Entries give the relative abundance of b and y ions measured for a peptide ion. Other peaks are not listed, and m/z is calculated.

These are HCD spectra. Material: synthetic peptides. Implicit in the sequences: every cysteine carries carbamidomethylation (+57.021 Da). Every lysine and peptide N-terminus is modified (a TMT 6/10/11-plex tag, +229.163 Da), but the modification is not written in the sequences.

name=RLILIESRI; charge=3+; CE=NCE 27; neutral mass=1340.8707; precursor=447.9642
  132.1019/5 y1
  193.6393/9 b1++
  250.1813/5 b2++
  306.7234/8 b3++
  309.1845/5 y5++
  363.2654/15 b4++
  365.7265/1 y6++
  375.2350/49 y3
  386.2713/1 b1
  419.8074/18 b5++
  484.3287/100 b6++
  504.2776/30 y4
  527.8447/7 b7++
  612.4395/1 b3
  617.3617/22 y5
  725.5235/1 b4
  730.4457/8 y6
  843.5298/4 y7

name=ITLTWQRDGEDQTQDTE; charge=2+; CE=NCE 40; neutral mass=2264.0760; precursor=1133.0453
  148.0604/11 y1
  249.1081/13 y2
  343.2543/100 b1
  444.3019/90 b2
  557.3860/48 b3
  622.3535/20 b8++
  658.4337/66 b4
  715.3855/11 b10++
  772.8990/62 b11++
  836.9282/9 b12++
  844.5130/16 b5
  951.4814/4 b14++
  972.5716/16 b6
  1008.9949/8 b15++
  1059.5187/4 b16++

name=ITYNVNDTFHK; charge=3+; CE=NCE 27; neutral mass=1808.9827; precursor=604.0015
  257.1710/74 y2++
  330.7052/29 y3++
  343.2543/23 b1
  376.2757/77 y1
  381.2290/44 y4++
  438.7425/13 y5++
  444.3019/8 b2
  495.7639/17 y6++
  513.3347/100 y2
  545.2982/8 y7++
  607.3653/13 b3
  660.4031/28 y3
  717.8644/13 b10++
  721.4082/39 b4
  734.3751/9 y10++
  761.4507/9 y4
  820.4766/24 b5
  876.4777/6 y5
  934.5195/8 b6
  990.5206/6 y6
  1049.5465/19 b7
  1150.5941/10 b8
  1297.6626/10 b9

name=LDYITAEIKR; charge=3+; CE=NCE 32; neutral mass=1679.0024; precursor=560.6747
  175.1190/47 y1
  266.6920/5 y2++
  323.2341/67 y3++
  343.2543/16 b1
  387.7554/3 y4++
  423.2740/8 y5++
  458.2812/64 b2
  473.7978/6 y6++
  530.3398/11 y7++
  611.8715/100 y8++
  621.3445/41 b3
  645.4609/5 y3
  669.3849/45 y9++
  734.4286/31 b4
  753.4526/75 b9++
  774.5035/5 y4
  835.4763/16 b5
  845.5406/5 y5
  906.5134/12 b6
  946.5883/9 y6
  1035.5560/30 b7
  1059.6724/3 y7
  1148.6400/3 b8

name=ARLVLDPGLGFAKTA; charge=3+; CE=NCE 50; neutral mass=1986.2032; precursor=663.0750
  191.1026/4 y2
  229.1579/78 b2++
  285.6999/18 b3++
  301.2073/22 b1
  335.2341/25 b4++
  391.7761/16 b5++
  449.2896/100 b6++
  457.3084/24 b2
  497.3002/2 y8++
  497.8160/5 b7++
  526.3267/7 b8++
  548.3605/26 y3
  570.3925/9 b3
  582.8687/2 b9++
  611.3795/3 b10++
  619.3976/18 y4
  669.4609/17 b4
  782.5450/8 b5
  823.4875/10 y6
  897.5719/40 b6
  936.5716/2 y7
  993.5930/2 y8
  994.6247/1 b7
  1051.6461/5 b8
  1090.6458/1 y9

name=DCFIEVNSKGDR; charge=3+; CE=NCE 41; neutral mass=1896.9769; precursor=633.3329
  175.1190/100 y1
  345.1971/33 b1
  347.1674/4 y3
  396.2323/10 y5++
  502.7880/31 y7++
  505.2278/50 b2
  567.3093/3 y8++
  623.8513/4 y9++
  652.2962/67 b3
  697.3855/5 y10++
  765.3802/35 b4
  777.4008/17 y11++
  862.4399/27 b11++
  894.4229/52 b5
  905.5002/9 y6
  993.4913/11 b6
  1004.5686/11 y7
  1133.6112/19 y8
  1246.6953/5 y9

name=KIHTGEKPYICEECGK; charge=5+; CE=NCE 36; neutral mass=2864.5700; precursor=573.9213
  217.1522/2 y2++
  294.2177/3 b1++
  297.1676/13 y3++
  313.5444/1 b4+++
  332.5516/1 b5+++
  350.7597/6 b2++
  375.5658/4 b6+++
  376.2757/36 y1
  419.2892/19 b3++
  433.2972/100 y2
  469.8130/4 b4++
  494.6518/65 b7+++
  498.3238/3 b5++
  527.0027/7 b8+++
  562.8450/9 b6++
  581.3571/91 b9+++
  587.4281/3 b1
  593.3278/72 y3
  619.0518/54 b10+++
  672.3954/19 b11+++
  700.5121/2 b2
  715.4095/29 b12+++
  722.3704/18 y4
  741.4740/7 b7++
  758.4238/12 b13+++
  837.5711/2 b3
  851.4130/6 y5
  871.5320/4 b9++
  928.0741/2 b10++
  1011.4437/2 y6
  1124.6829/1 b6

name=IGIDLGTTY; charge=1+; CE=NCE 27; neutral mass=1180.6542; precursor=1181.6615
  343.2543/15 b1
  400.2757/8 b2
  513.3598/23 b3
  628.3867/100 b4
  741.4708/40 b5
  798.4922/24 b6
  839.4146/3 y8
  899.5400/33 b7
  1000.5876/30 b8

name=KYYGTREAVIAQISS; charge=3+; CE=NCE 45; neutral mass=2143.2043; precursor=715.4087
  106.0499/36 y1
  193.0819/67 y2
  294.2177/14 b1++
  306.1660/2 y3
  375.7494/11 b2++
  457.2810/13 b3++
  485.7917/7 b4++
  536.3156/13 b5++
  587.4281/26 b1
  614.3661/25 b6++
  678.8875/36 b7++
  714.4060/86 b8++
  763.9402/100 b9++
  820.4822/55 b10++
  856.0008/21 b11++
  920.0301/4 b12++
  1071.6239/5 b5
  1526.8732/6 b9

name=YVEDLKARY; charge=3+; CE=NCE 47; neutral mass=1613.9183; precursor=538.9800
  182.0812/4 y1
  338.1823/5 y2
  393.2336/57 b1
  409.2194/7 y3
  440.2843/13 y5++
  492.3019/37 b2
  497.7978/4 y6++
  603.8604/14 b6++
  611.8533/11 y8++
  621.3445/28 b3
  639.3789/12 b7++
  736.3715/100 b4
  849.4556/13 b5
  879.5613/8 y5
  994.5883/4 y6
  1123.6309/10 y7
  1222.6993/3 y8

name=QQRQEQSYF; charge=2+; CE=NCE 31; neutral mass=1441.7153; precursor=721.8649
  166.0863/9 y1
  329.1496/18 y2
  358.2288/15 b1
  385.7272/7 b4++
  450.2485/38 b5++
  486.2874/12 b2
  514.2778/43 b6++
  557.7938/70 b7++
  639.3254/100 b8++
  642.3885/6 b3
  770.4471/3 b4
  899.4896/15 b5
  957.4424/8 y7
  1027.5482/14 b6
  1085.5011/20 y8
  1114.5802/15 b7
  1277.6436/4 b8

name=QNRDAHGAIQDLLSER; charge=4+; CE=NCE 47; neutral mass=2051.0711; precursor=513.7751
  175.1190/66 y1
  304.1616/8 y2
  314.6901/9 b3++
  317.8368/51 b6+++
  336.8439/24 b7+++
  358.2288/6 b1
  360.5230/4 b8+++
  372.2035/72 b4++
  391.1936/44 y3
  407.7221/58 b5++
  472.2717/3 b2
  476.2515/38 b6++
  504.2776/46 y4
  504.7623/100 b7++
  540.2808/49 b8++
  596.8229/5 b9++
  617.3617/21 y5
  628.3728/4 b3
  660.8522/3 b10++
  718.3656/4 b11++
  732.3887/14 y6
  743.3998/5 b4
  814.4369/3 b5
  860.4472/4 y7
  1008.5173/2 b7

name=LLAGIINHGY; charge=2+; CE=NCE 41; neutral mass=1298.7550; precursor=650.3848
  182.0812/2 y1
  239.1026/2 y2
  343.2543/33 b1
  376.1616/18 y3
  456.3383/28 b2
  490.2045/3 y4
  527.3754/26 b3
  531.3371/2 b8++
  584.3969/100 b4
  697.4810/68 b5
  810.5651/20 b6
  924.6080/16 b7

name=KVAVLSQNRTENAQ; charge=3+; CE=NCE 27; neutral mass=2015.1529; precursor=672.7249
  147.0764/60 y1
  218.1135/23 y2
  294.2177/15 b1++
  332.1565/7 y3
  343.7519/30 b2++
  379.2704/65 b3++
  428.8047/94 b4++
  485.3467/100 b5++
  524.2443/3 y9++
  528.8627/44 b6++
  562.2467/4 y5
  580.7864/4 y10++
  587.4281/3 b1
  592.8920/22 b7++
  649.9135/9 b8++
  718.3478/5 y6
  727.9640/11 b9++
  778.4879/4 b10++
  832.3907/10 y7
  843.0092/15 b11++
  856.6021/3 b4
  900.0306/20 b12++
  935.5492/46 b13++
  960.4493/11 y8
  1047.4813/24 y9
  1160.5654/19 y10
  1259.6339/9 y11
  1330.6710/3 y12